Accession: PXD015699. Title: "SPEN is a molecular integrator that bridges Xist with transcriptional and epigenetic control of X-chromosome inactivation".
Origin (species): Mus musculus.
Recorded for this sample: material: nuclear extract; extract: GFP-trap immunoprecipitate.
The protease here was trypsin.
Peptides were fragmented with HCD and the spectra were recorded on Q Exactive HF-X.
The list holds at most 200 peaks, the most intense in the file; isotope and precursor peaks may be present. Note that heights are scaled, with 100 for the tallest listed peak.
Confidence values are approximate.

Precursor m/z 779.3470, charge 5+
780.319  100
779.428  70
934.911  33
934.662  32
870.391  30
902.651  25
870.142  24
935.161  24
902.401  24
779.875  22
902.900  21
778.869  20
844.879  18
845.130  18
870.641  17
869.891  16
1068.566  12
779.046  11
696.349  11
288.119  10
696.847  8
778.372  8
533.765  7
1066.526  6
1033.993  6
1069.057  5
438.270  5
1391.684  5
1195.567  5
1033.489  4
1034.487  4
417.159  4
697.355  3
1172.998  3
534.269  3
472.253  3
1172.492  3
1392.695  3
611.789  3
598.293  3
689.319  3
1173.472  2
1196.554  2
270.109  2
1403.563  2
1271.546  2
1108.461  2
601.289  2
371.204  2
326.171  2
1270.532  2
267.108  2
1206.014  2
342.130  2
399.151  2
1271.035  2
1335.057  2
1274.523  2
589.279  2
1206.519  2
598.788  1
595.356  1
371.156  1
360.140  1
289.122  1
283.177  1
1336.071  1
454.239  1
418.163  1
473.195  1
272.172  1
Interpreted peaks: b3-H2O (270.109), b3 (288.119), b3+i (289.122), internal PVE (326.171), internal EET-H2O (342.130), internal EET (360.140), y3 (371.204), b4-H2O (399.151), b4 (417.159), b4+i (418.163), y4-H2O (454.239), y4 (472.253), y9^2 (533.765), y9^2+i (534.269), y10-H2O^2 (589.279), y10^2 (598.293), y5 (601.289), y18^3 (689.319), y12^2 (696.349), y12^2+i (696.847), y12^2+2i (697.355), y18^2 (1033.489), y18^2+i (1033.993), y18^2+2i (1034.487), y9 (1066.526), y10 (1195.567), y12 (1391.684), y12+i (1392.695)
Proposed peptide: SAEETGDARPETAMDHEHMTAAYPVEHSQLETHSK
Confidence: 90%
PTMs: none | Chemical formula: C161H246N48O61S2 | Calculated mass: 3891.7064 Da | Precursor error: -2.0 ppm | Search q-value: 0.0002 | Protein: Protein PRRC2C (Prrc2c, Q3TLH4) | Observed mass: 3891.699 Da | Residues whose order the peaks leave open: S1-E3, T5-E17, H18-Y23, P24-V25, H27-L30, H33-K35